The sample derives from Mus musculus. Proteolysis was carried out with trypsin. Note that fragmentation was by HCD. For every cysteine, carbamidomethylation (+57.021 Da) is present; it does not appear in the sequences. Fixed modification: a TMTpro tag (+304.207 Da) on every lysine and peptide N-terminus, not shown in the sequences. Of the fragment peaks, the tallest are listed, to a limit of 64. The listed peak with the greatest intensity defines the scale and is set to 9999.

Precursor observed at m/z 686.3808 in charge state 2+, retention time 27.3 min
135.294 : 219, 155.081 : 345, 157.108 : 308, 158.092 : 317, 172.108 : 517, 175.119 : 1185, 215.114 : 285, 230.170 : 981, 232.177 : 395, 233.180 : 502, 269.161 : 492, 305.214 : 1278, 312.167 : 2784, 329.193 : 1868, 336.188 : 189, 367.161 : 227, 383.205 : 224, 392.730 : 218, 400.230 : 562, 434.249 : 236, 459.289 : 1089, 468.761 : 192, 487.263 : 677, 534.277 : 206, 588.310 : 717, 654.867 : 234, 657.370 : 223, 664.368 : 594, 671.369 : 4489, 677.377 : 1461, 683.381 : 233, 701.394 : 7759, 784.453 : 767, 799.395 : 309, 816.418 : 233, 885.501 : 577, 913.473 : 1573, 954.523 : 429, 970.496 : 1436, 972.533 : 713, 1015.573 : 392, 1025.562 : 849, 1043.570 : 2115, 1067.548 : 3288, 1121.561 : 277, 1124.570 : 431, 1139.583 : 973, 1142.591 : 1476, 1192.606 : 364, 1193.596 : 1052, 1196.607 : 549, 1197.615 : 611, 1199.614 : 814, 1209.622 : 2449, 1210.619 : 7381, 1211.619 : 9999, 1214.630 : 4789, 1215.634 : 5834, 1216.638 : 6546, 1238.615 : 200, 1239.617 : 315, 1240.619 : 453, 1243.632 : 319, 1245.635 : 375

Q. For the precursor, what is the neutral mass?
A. Result 1370.747 Da; calc: (m/z − 1.00728) × 2.

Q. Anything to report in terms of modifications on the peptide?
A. No.

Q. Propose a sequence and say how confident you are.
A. PGPDLTSAPGR
Chance of being right: 99%
Lower-ranked matches: n/a

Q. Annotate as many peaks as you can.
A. 701.394 y(7), 671.369 b(4), 312.167 y(3)-NH3, 1043.570 b(8), 329.193 y(3), 913.473 y(9), 677.377 p-H2O++, 970.496 y(10), 305.214 intact tag, 175.119 y(1), 459.289 b(2), 1025.562 b(8)-H2O, 784.453 b(5), 588.310 y(6), 972.533 b(7), 487.263 y(5), 885.501 b(6), 400.230 y(4), 954.523 b(7)-H2O, 1015.573 a(8), 158.092 y(1)-NH3, 799.395 y(8)-NH3, 157.108 y(1)-H2O, 215.114 y(2)-NH3, 816.418 y(8), 683.381 y(7)-H2O, 383.205 y(4)-NH3